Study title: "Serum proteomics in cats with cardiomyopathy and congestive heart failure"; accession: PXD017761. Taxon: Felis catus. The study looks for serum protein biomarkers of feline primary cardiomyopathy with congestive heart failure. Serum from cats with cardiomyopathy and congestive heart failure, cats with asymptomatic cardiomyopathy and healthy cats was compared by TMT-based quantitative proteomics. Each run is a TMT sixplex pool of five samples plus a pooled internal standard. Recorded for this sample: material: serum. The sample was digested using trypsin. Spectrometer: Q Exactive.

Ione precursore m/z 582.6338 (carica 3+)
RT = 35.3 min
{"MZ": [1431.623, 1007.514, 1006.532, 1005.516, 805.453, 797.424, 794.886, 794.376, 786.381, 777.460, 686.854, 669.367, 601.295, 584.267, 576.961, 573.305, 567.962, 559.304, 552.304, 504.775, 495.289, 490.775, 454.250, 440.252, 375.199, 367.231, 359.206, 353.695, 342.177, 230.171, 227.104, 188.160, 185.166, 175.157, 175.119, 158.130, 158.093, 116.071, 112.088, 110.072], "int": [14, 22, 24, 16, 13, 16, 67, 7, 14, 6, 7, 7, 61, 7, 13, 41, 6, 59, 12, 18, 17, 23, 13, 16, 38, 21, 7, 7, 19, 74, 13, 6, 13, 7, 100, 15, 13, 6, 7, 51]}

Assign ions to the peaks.
175.12 → y1 +R
375.20 → y3 +AE
601.30 → y5 +PE
454.25 → b3(2+) +[TMT6plex]-K[TMT6plex]C[Carbamidomethyl]C[Carbamidomethyl]
504.78 → b4(2+) +T
573.31 → b5(2+) +H
786.38 → b9(2+)
158.09 → y1-NH3
584.27 → y5-NH3
576.96 → precursor-NH3(3+)
227.10 → internal PE
110.07 → imm(H)
112.09 → imm(R-NH3)
230.17 → whole tag

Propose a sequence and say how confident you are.
[TMT6plex]-K[TMT6plex]C[Carbamidomethyl]C[Carbamidomethyl]THPEAER, 0.99

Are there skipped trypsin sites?
1 found, after K1.

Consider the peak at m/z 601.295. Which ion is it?
That's y5 at m/z 601.295, in other words the last 5 residues (PEAER), charge 1+.

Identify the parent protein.
Albumin (ALB, P49064), residues 460 to 469.

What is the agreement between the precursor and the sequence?
The calculated m/z equals 582.6324; accordingly, the error equals +2.4 ppm.